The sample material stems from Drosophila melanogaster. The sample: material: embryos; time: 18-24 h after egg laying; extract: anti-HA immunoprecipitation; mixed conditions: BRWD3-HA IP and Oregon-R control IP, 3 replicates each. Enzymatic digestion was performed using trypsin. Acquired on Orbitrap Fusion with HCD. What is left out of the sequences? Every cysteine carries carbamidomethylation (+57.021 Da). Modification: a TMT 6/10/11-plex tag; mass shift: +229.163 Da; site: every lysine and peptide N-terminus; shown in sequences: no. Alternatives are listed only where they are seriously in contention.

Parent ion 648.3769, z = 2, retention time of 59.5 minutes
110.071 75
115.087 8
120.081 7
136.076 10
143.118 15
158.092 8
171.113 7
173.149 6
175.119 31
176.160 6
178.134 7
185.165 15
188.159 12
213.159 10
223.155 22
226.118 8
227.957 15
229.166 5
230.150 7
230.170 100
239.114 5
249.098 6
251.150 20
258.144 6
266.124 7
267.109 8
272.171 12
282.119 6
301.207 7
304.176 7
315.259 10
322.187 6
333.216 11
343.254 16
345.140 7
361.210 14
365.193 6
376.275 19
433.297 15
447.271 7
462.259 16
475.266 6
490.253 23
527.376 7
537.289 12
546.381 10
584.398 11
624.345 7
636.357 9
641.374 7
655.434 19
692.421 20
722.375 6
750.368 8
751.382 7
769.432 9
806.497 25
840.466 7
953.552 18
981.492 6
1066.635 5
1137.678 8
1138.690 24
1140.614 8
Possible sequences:
1. MEPYLGK, near certain, 99%
PTMs: only the fixed ones
Theoretical neutral mass: 1294.7361 Da
Error: +2.4 ppm
Share of listed intensity explained: 33%
Source protein: Proteasome-associated protein ECM29 homolog (CG8858, Q9V677)
Protein's organism: Drosophila melanogaster
Precursor neutral mass: 1294.739 Da
Residues the ladder does not order: P3-Y4
Assigned peaks: 136.08: Imm-Y, 230.17: intact tag, 333.22: a1+, 361.21: b1+, 376.28: y1+, 433.30: y2+, 462.26: a2+, 490.25: b2+, 546.38: y3+, 692.42: y4-NH3+, 722.38: a4+, 750.37: b4+, 806.50: y5+